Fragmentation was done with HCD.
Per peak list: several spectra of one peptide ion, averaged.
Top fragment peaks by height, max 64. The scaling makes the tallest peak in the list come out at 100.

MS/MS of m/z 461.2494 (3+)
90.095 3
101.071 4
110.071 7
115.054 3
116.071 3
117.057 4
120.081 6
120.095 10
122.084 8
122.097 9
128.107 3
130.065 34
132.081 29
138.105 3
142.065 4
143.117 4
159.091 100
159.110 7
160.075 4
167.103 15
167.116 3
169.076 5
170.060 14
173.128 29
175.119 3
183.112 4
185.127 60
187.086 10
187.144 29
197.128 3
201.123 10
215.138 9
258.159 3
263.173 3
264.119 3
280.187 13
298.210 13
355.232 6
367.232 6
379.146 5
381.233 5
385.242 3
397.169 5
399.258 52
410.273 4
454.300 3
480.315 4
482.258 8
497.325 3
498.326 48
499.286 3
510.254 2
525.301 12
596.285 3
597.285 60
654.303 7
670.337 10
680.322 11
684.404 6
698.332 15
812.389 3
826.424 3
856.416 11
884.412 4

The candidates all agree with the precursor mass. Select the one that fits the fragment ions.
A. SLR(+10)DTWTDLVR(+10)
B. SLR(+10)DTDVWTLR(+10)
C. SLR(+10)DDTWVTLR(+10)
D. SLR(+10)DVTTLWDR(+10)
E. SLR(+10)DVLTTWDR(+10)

(C)

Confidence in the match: very high
Peaks accounted for:
159.091 immonium W
597.285 b5
185.127 y1
399.258 y3
498.326 y4
173.128 a2
187.144 int(TL-CO)
698.332 b6
298.210 y2
680.322 b6-H2O
856.416 a7
670.337 a6
201.123 b2
215.138 int(TL)
482.258 b4
684.404 y5
367.232 b3
397.169 int(R(+10)DD)
480.315 y4-H2O
884.412 b7
183.112 b2-H2O
197.128 int(TL-H2O)
167.116 y1-H2O
510.254 int(LR(+10)DD)